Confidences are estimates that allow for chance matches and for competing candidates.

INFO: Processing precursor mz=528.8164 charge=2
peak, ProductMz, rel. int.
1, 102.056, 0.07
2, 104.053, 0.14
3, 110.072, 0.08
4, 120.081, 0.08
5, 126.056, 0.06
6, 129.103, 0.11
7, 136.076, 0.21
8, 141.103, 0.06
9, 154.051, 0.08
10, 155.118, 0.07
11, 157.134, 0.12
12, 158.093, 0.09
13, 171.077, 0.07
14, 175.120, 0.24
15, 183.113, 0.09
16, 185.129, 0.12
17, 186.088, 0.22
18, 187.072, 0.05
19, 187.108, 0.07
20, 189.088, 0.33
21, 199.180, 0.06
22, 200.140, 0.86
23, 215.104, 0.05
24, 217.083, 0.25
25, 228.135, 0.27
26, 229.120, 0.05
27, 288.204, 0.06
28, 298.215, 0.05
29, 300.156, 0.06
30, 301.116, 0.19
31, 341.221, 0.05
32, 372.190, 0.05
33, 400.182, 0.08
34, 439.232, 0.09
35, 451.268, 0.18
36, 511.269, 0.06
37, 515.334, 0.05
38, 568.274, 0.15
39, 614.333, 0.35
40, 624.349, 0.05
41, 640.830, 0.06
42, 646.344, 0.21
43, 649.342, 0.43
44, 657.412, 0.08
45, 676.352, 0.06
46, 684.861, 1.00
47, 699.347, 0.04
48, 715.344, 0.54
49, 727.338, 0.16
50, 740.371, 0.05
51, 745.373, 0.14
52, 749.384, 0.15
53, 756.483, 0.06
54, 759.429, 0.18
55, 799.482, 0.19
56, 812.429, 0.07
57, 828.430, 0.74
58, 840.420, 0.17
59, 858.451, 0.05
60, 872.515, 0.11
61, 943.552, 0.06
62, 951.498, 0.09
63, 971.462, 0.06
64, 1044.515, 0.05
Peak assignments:
102.06 → immonium E
129.10 → y1-18
157.13 → a2
185.13 → b2
298.22 → b3
646.34 → y6
759.43 → y7
872.52 → y8
943.55 → y9
Sequences that fit:
1. LAIIADAIEK (moderate)
Likely also present: SEAPRGELMYYLR, charge 3, m/z 528.94; its peaks: y1 175.12, b2 217.08, y2 288.20, y3 451.27, y4 614.33, b7 727.34, y5 745.37, b8 840.42, b9 971.46

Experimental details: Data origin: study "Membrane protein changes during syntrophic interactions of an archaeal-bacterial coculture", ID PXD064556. The study's record names Nitratidesulfovibrio vulgaris str. Hildenborough and Methanococcus maripaludis S2. The sample: material: whole cells; medium: CCMA medium, anaerobic, 37 °C; time: stationary phase. Digest: trypsin. Which instrument and fragmentation? Orbitrap Exploris 480 and HCD.